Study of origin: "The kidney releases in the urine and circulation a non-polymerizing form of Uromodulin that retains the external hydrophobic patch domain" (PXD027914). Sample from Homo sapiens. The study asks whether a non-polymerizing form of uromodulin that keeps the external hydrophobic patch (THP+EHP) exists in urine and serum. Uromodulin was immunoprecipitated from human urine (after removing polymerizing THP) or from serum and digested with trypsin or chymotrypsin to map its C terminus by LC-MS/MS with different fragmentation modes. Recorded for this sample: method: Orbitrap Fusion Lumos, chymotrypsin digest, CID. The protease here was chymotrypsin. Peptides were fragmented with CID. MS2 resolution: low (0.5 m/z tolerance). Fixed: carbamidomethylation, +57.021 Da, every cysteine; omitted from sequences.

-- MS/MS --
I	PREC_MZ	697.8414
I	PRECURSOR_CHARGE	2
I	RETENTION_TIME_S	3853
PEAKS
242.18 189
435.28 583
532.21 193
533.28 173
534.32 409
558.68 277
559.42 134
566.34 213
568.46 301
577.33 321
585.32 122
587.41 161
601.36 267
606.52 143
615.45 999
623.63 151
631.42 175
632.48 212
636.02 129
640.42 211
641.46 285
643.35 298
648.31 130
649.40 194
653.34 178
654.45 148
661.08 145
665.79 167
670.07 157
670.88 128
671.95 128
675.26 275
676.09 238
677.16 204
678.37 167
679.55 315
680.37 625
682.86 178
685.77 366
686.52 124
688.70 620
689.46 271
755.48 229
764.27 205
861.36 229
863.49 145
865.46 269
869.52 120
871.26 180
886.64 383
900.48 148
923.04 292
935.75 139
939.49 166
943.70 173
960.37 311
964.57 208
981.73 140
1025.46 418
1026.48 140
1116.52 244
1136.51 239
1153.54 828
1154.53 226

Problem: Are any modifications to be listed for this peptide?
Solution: No, none to report.

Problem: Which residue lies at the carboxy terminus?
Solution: That is phenylalanine (F).

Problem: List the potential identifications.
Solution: IQQCTDDVRLF
Est. probability: 0.99

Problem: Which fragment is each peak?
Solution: 615.45 is b10(2+), 1153.54 is y9, 688.70 is p-H2O(2+), 435.28 is y3, 1025.46 is y8, 534.32 is y4, 577.33 is y9(2+), 960.37 is b8, 641.46 is y10(2+), 865.46 is y7, 1116.52 is b9, 1136.51 is y9-NH3, 861.36 is b7, 1154.53 is y9 iso1, 764.27 is y6, 649.40 is y5, 242.18 is b2, 631.42 is b5 or y5-H2O, 1026.48 is y8 iso1

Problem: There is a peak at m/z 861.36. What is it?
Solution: The peak at m/z 861.36 is assigned to b7, which represents the first 7 residues (IQQCTDD), charge 1+.